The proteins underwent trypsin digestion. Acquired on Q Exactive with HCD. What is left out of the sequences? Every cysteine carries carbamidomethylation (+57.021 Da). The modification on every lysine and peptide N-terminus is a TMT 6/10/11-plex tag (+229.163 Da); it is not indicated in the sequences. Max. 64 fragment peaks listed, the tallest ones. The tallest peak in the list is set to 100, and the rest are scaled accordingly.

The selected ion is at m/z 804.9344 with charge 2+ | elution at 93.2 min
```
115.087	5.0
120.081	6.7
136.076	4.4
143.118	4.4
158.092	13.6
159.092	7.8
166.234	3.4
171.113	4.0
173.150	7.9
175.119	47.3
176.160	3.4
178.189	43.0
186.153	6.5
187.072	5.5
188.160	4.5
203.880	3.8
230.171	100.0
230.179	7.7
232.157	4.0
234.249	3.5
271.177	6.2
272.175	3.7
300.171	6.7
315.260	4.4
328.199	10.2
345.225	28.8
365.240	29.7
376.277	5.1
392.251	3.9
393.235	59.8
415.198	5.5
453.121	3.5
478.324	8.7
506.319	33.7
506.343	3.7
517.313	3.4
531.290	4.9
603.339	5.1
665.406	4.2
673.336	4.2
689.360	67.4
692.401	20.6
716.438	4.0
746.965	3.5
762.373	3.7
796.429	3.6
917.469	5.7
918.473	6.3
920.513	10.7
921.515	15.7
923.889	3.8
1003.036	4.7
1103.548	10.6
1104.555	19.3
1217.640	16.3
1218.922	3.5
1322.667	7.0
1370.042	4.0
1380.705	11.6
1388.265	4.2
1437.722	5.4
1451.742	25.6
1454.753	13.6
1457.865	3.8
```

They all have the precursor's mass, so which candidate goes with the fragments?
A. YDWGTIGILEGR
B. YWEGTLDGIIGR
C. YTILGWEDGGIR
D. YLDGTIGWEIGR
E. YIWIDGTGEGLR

The answer is E.

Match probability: 99%
Peak assignments:
mz,ion
136.08,immonium Y
143.12,int GL-CO
158.09,y1-NH3
159.09,immonium W
171.11,int GL
175.12,y1
187.07,int GE
230.17,intact tag
271.18,y2-NH3
272.18,int IW-CO
300.17,int IW
328.20,y3-NH3
345.23,y3
365.24,a1
393.24,b1
415.20,int WID
478.32,a2
506.32,b2
531.29,y5
689.36,y7
692.40,b3
796.43,prec-NH3^2
917.47,y9
918.47,y9+i
920.51,b5
1103.55,y10